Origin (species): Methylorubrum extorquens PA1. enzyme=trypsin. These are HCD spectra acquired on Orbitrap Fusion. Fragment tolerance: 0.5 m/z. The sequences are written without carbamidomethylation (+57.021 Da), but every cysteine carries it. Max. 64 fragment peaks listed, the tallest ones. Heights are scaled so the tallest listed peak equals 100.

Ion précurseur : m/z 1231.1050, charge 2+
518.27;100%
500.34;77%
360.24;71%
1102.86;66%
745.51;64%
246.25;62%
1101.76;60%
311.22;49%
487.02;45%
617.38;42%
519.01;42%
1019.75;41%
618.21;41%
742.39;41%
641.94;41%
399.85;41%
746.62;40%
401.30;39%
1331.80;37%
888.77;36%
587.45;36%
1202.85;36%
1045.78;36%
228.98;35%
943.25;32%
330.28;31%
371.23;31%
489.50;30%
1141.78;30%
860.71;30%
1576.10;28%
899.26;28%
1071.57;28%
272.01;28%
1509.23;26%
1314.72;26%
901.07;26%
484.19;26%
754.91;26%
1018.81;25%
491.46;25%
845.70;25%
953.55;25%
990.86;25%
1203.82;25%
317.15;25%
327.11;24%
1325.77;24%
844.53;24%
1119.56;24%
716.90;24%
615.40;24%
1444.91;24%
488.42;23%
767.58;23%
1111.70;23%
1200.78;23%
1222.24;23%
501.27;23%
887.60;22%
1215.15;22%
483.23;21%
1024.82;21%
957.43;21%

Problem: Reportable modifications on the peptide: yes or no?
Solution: None to report.

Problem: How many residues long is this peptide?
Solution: Its length is 22 residues.

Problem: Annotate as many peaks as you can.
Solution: 246.25 = y2; 360.24 = y3; 488.42 = y4; 617.38 = y5; 745.51 = y6; 844.53 = y7; 1101.76 = y10; 1202.85 = y11; 518.27 = b5; 887.60 = b8; 401.30 = b4-H2O; 500.34 = b5-H2O; 742.39 = b7-NH3; 1222.24 = precursor-H2O^2+; 501.27 = b5-H2O 13C; 746.62 = y6 13C; 1203.82 = y11 13C

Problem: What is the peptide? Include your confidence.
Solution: ASMEVIQQMLQTGAEVQEQNVK (0.99)

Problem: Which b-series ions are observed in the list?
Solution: b5 and b8.

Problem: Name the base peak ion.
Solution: The ion b5 gives the peak at m/z 518.27; it corresponds to the first 5 residues (ASMEV), charge 1+.